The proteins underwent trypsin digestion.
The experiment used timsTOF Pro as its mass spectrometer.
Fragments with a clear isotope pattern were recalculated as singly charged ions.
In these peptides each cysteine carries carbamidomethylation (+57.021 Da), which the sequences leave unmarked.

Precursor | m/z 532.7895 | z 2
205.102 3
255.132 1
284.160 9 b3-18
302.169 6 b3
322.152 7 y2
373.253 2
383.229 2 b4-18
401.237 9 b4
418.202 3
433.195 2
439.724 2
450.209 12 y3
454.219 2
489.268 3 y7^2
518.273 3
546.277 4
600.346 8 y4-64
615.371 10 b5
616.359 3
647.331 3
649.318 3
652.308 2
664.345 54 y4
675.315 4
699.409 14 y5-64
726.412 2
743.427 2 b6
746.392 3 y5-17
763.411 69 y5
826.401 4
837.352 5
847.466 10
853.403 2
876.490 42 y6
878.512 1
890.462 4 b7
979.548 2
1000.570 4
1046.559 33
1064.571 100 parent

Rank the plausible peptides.
STIVK(hib)QM(ox)R (prob. 0.90)

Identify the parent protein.
Guanine nucleotide-binding protein G(s) subunit alpha isoforms XLas (Gnas, Q6R0H7), residues 793 to 800 (other genes whose proteins hold it: 2).